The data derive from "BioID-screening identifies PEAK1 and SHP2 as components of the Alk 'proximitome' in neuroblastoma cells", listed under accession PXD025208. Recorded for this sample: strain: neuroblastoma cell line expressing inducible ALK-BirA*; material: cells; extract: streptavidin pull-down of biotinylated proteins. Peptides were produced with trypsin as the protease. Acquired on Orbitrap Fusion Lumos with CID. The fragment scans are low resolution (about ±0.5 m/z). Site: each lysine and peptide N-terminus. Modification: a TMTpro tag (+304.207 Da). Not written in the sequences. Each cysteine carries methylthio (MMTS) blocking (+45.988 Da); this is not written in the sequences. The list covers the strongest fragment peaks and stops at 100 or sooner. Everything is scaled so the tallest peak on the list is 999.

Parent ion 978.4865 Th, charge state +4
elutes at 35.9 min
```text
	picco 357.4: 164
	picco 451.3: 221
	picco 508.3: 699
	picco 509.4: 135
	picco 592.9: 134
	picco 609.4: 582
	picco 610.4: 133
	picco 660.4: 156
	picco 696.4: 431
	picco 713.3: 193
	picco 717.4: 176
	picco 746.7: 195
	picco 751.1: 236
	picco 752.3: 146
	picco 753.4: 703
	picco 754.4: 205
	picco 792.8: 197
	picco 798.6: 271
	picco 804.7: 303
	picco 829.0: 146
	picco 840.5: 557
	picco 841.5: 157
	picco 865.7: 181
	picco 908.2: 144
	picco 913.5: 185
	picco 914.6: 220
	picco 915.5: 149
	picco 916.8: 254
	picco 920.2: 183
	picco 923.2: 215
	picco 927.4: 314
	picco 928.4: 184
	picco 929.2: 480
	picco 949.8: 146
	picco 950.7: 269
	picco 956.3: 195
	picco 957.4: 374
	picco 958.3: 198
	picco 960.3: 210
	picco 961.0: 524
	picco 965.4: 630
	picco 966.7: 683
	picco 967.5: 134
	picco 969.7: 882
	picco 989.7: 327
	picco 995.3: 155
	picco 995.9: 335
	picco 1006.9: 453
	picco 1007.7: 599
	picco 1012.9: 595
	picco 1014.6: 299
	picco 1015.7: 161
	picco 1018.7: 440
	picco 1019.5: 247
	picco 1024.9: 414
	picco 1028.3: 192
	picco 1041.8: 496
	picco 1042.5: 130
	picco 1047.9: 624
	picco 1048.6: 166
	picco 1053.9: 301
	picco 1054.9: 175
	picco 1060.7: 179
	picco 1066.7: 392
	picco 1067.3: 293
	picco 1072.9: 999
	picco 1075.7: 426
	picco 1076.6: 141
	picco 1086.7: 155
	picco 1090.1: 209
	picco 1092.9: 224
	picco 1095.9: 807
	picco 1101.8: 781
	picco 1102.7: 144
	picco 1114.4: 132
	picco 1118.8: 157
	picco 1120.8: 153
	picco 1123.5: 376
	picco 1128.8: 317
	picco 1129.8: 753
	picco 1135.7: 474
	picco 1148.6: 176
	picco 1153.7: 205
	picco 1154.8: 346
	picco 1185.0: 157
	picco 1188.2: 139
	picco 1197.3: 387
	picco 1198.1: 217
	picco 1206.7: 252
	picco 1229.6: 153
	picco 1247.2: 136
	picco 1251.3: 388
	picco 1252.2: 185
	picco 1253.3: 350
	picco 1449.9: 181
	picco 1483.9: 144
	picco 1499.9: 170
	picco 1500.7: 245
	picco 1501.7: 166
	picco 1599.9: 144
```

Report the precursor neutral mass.
Neutral mass: 3909.917 Da; formula: (m/z − 1.00728) × 4.

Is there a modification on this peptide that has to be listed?
The answer is no.

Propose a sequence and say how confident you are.
RHDSLPSSPSSSNTVGVHSSSPSSTNSSSGSTGK (secure, 99%)

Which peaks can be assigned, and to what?
357.4: b3++ | 451.3: y1 | 508.3: y2 | 509.4: y2 isotope | 592.9: b8++ | 609.4: y3 | 610.4: y3 isotope | 696.4: y4 | 713.3: b3 | 751.1: y13++ | 753.4: y5 | 754.4: y5 isotope | 804.7: b21+++ | 829.0: b13++ | 840.5: y6 | 841.5: y6 isotope | 913.5: b5 | 927.4: y7 | 928.4: y7 isotope | 929.2: b15++ | 949.8: y17++ | 957.4: b16++ | 966.7: b26+++ | 1006.9: b17++ | 1014.6: y8 | 1015.7: y8 isotope | 1024.9: b28+++ | 1028.3: y19++ | 1072.9: b30+++ | 1075.7: b18++ | 1101.8: b31+++ | 1153.7: b20-H2O++ | 1185.0: y22++ | 1229.6: y10 | 1499.9: y29++ | 1500.7: y13 | 1501.7: y13 isotope | 1599.9: y31++

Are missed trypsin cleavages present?
1: after R1.

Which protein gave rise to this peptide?
Serine-rich coiled-coil domain-containing protein 1 (CCSER1, Q9C0I3), residues 25 to 58.